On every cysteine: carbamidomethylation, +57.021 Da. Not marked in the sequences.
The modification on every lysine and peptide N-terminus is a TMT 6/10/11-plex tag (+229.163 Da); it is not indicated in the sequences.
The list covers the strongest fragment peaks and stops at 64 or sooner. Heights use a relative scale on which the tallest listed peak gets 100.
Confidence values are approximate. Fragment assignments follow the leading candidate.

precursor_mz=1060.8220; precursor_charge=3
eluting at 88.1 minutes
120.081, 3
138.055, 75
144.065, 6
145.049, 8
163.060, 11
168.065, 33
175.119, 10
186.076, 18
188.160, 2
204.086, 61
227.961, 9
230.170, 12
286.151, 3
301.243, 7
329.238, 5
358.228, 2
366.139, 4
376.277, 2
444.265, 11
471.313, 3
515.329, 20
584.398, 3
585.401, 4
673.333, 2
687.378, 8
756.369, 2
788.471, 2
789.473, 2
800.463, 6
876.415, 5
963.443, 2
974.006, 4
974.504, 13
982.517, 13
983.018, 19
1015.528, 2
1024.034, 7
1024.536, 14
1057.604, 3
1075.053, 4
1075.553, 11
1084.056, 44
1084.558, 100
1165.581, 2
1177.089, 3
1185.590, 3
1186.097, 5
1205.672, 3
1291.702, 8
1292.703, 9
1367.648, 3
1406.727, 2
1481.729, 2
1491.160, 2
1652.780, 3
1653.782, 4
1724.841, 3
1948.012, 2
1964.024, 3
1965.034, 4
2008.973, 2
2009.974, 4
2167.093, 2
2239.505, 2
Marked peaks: y1 175.12 | y4 515.33 | y6 687.38 | y7 800.46 | y10 1057.60 | y12 1291.70 | y13 1406.73 | b1 329.24 | b2 444.27 | b4 673.33 | y2-NH3 286.15 | a1 301.24 | ox HexNAc fragment 138.06 | ox HexNAc fragment 144.07 | ox HexNAc-2H2O 168.07 | ox HexNAc-H2O 186.08 | ox HexNAc 204.09 | ox HexHexNAc 366.14 | Y0²⁺ 982.52 | Y1²⁺ 1084.06 | Y2²⁺ 1185.59 | Y0 1964.02 | Y1 2167.09 | F immonium 120.08 | whole tag 230.17 | Y0²⁺ isotope 983.02 | Y1²⁺ isotope 1084.56 | Y2²⁺ isotope 1186.10 | y12 isotope 1292.70 | Y0 isotope 1965.03
Rank 1: VDN[Glycan:HexNAc2Hex5]DSFGSLLGDLVQR
Confidence: very likely
Alternative assignments: none
Mods: an N-glycan of composition HexNAc2Hex5 on N3; Molecular formula: C128[13C]4H215N24[15N]O64; Precursor error: -0.0 ppm; Explained intensity: 77%; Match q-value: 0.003; Protein match: EG:8D8.1 protein (fs(1)N, O76904); Organism: Drosophila melanogaster

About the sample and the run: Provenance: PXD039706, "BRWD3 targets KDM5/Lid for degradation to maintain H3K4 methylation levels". The origin of the sample is Drosophila melanogaster. Sample details: material: embryos; time: 18-24 h after egg laying; extract: anti-HA immunoprecipitation; mixed conditions: BRWD3-HA IP and Oregon-R control IP, 3 replicates each. Proteins were digested with trypsin. Spectra were recorded on Orbitrap Fusion using HCD fragmentation.